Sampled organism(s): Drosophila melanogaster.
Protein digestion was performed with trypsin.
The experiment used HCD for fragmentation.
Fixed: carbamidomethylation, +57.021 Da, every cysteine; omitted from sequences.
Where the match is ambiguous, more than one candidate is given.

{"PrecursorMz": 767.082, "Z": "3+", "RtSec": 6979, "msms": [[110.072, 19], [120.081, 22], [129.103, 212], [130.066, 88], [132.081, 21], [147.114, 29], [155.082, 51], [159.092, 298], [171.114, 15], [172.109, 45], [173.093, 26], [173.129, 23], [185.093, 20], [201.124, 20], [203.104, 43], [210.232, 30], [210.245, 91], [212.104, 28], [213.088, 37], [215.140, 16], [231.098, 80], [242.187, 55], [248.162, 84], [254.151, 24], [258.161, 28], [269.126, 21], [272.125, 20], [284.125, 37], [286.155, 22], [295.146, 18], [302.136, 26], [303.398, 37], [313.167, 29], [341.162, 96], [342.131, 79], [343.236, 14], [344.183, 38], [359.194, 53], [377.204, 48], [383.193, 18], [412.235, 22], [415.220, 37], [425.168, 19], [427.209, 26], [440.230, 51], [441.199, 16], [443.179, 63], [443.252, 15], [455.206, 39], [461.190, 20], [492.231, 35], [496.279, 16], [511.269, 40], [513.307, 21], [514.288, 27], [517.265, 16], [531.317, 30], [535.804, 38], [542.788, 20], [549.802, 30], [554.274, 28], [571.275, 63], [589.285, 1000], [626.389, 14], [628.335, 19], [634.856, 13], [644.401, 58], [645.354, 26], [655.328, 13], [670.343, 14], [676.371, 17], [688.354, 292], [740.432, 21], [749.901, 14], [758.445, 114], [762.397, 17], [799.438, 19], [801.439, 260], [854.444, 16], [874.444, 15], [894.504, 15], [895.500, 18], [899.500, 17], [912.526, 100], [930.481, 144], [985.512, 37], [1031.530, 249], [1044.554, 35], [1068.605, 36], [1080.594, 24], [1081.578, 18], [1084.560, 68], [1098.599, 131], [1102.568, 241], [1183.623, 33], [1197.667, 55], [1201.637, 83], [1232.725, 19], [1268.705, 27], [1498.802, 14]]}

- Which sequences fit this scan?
  IKTTSINPGWVATEIVPDETK
Reliability: 0.99
Also possible: nothing close

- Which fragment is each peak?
  129.103 = y1-H2O | 147.114 = y1 | 155.082 = PG internal | 159.092 = immonium W | 171.114 = VA internal | 173.093 = AT internal | 173.129 = SI-CO internal | 185.093 = PD-CO internal | 201.124 = SI internal | 203.104 = TT internal | 212.104 = NP internal | 213.088 = PD internal | 231.098 = TE internal | 242.187 = b2 | 248.162 = y2 | 258.161 = WV-CO internal | 269.126 = NPG internal | 284.125 = ATE-H2O internal | 286.155 = WV internal | 295.146 = y5 2+ | 302.136 = ATE internal | 341.162 = PGW internal | 342.131 = PDE internal | 343.236 = b3 | 344.183 = TEI internal | 359.194 = y3-H2O | 377.204 = y3 | 415.220 = ATEI internal | 440.230 = PGWV internal | 441.199 = VPDE internal | 443.179 = PDET internal | 443.252 = TEIV internal | 455.206 = NPGW internal | 492.231 = y4 | 511.269 = PGWVA internal | 513.307 = b5-H2O | 514.288 = b5-NH3 | 531.317 = b5 | 542.788 = y10-H2O 2+ | 549.802 = b10 2+ | 571.275 = y5-H2O | 589.285 = y5 | 626.389 = b6-H2O | 634.856 = b12 2+ | 644.401 = b6 | 670.343 = y6-H2O | 676.371 = b13-H2O 2+ | 688.354 = y6 | 740.432 = b7-H2O | 749.901 = b14 2+ | 758.445 = b7 | 762.397 = y14-H2O 2+ | 801.439 = y7 | 894.504 = b9-H2O | 895.500 = b9-NH3 | 912.526 = b9 | 930.481 = y8 | 1031.530 = y9 | 1080.594 = b10-H2O | 1081.578 = b10-NH3 | 1084.560 = y10-H2O | 1098.599 = b10 | 1102.568 = y10 | 1183.623 = y11-H2O | 1197.667 = b11 | 1201.637 = y11 | 1268.705 = b12 | 1498.802 = b14

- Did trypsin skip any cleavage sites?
  The enzyme failed to cut after K2, giving a count of 1.

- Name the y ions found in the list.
  y1, y2, y3, y4, y5, y6, y7, y8, y9, y10 and y11.

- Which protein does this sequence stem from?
  SD06635p (CG10962, Q95R56), residues 188 to 208; it is shared, with other genes numbering 1.

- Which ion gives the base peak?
  m/z 589.285 is due to y5, that is, the last 5 residues (PDETK), charge 1+.